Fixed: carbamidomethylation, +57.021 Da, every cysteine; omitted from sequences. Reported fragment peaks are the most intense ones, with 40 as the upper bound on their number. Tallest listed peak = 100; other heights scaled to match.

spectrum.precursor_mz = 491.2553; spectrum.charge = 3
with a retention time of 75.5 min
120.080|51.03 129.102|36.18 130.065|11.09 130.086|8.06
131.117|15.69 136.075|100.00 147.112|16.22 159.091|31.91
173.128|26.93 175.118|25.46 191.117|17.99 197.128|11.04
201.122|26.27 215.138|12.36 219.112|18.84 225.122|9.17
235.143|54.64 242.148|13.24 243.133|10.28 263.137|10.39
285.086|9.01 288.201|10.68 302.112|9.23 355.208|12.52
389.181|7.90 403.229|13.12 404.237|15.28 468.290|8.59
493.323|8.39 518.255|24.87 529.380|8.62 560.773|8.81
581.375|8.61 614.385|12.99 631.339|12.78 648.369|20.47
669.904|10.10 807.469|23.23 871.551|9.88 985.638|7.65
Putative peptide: YVWDTPEILHAK [very strong, 99%]
Calculated monoisotopic mass: 1470.7507 Da | Precursor mass error: -4.5 ppm | Explained intensity: 52% | Cleavages seen: 6 of 11 | Taxon: Mus musculus | Measured neutral mass: 1470.744 Da
Labelled peaks: {"Imm-Y": 136.075, "a2": 235.143, "y1-18": 129.102, "Imm-W": 159.091, "y2-17": 201.122, "y7": 807.469, "y1": 147.112, "y7^2+": 404.237, "y3": 355.208, "internal EI-28": 215.138, "b2": 263.137, "internal EI": 243.133, "internal WD": 302.112, "internal EI-18": 225.122, "y5": 581.375, "y4": 468.290, "y1-17": 130.086}

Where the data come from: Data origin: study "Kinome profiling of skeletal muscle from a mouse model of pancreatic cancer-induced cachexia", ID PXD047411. Sample source (organism): Mus musculus. The sample: strain: C57BL/6J; material: quadriceps muscle; extract: multiplexed kinase inhibitor bead enrichment. Proteins were subjected to digestion with trypsin. These are HCD spectra acquired on Q Exactive HF.